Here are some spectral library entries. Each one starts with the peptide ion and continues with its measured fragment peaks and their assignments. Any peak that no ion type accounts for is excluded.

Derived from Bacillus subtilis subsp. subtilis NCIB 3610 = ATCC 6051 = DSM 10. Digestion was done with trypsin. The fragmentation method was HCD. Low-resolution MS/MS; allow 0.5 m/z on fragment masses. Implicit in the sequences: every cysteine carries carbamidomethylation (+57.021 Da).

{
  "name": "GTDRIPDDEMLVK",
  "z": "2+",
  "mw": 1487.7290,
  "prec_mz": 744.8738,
  "mz": [228.20,246.17,359.13,413.07,430.21,490.25,515.31,543.19,608.50,619.23,622.31,755.31,870.52,946.45,999.37,1000.30,1130.55,1131.63],
  "I": [13,59,14,18,17,12,8,13,12,13,11,28,56,10,84,32,100,15],
  "assignment": ["y2-H2O","y2","y3","b4-NH3","b4","y4","a5","b5","y10^2","y5","b6-H2O or b11^2","b7","b8","y8","b9","b9 isotope","b10","b10 isotope"]
}
Confidence: 0.99

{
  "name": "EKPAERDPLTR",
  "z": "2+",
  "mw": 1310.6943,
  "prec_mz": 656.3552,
  "mz": [240.16,259.08,276.11,379.21,426.16,469.32,486.21,487.28,527.86,583.24,591.93,601.24,647.66,826.38,827.51,940.39,1137.53],
  "I": [9,2,2,4,2,4,100,13,13,3,32,2,46,61,12,2,2],
  "assignment": ["b2-H2O","y2-NH3","y2","y6^2","b4","y4-NH3","y4","y4 isotope","y9^2","y5-H2O","y10^2","y5","precursor-H2O^2","b7","b7 isotope","y8-NH3","b10"]
}
Confidence: 0.99